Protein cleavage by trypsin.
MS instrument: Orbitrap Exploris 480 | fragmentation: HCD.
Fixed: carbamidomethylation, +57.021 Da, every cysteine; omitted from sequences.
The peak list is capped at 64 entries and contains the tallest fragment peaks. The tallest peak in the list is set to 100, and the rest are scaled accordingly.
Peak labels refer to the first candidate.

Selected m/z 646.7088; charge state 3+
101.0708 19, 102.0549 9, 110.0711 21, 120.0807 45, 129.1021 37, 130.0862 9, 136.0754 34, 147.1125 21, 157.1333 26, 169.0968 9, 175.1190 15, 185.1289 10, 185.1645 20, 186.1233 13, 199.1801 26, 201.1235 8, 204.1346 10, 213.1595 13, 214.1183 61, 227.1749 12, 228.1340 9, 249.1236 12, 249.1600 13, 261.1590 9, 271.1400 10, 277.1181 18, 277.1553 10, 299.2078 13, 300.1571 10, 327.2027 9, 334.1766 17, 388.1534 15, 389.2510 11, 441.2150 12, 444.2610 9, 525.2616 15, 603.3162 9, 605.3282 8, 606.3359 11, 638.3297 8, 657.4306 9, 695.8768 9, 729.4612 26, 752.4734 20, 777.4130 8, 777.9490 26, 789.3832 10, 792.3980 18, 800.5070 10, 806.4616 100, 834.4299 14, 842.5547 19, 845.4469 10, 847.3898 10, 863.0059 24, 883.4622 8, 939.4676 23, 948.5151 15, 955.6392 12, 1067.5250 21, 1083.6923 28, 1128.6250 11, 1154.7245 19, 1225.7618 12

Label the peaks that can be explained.
147.1125 (y1 +K) | 204.1346 (y2 +G) | 389.2510 (y4 +GK) | 729.4612 (y8) | 1083.6923 (y12) | 1154.7245 (y13 +A) | 1225.7618 (y14 +A) | 777.9490 (y19^2) | 806.4616 (y20^2 +G) | 863.0059 (y21^2 +I) | 214.1183 (b3 +GGV) | 327.2027 (b4 +I) | 129.1021 (y1-H2O) | 130.0862 (y1-NH3) | 186.1233 (a3) | 299.2078 (a4) | 228.1340 (IGG internal) | 271.1400 (GAAA internal)

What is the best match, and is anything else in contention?
#1 GGVIGGGSGAAAGAIIGGLIGKGK - 99%

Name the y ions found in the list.
y1, y2, y4, y8, y12, y13, y14, y19, y20 and y21.

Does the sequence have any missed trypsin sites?
1 altogether: after K22.

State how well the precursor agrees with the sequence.
The calculated value is m/z 646.7092, and the resulting error is -0.6 ppm.